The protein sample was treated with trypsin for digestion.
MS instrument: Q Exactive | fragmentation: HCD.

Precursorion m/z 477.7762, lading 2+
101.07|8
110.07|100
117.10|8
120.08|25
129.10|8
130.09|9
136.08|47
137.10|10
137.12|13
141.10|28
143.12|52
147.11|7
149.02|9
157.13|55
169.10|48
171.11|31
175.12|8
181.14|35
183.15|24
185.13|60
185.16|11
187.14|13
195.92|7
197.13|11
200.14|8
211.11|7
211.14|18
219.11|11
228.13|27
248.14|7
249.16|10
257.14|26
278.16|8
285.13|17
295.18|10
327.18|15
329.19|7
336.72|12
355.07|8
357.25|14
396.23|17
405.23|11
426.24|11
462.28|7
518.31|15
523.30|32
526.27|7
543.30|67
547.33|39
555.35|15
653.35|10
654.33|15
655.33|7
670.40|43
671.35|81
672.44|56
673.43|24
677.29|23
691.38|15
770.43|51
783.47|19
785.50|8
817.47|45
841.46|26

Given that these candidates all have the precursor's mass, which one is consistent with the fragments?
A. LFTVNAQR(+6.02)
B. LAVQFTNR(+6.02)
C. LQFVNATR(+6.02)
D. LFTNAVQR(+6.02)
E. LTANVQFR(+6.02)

B, LAVQFTNR(+6.02). Tally of matched b and y ions: 2 for A, 8 for B, 2 for C, 2 for D and 2 for E.

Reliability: 99%
Annotation:
  181.14 y1
  295.18 y2
  396.23 y3
  543.30 y4
  671.35 y5
  770.43 y6
  841.46 y7
  185.13 b2
  278.16 y2-NH3
  526.27 y4-NH3
  653.35 y5-H2O
  654.33 y5-NH3
  327.18 y5-H2O^2
  157.13 a2
  101.07 imm(Q)
  120.08 imm(F)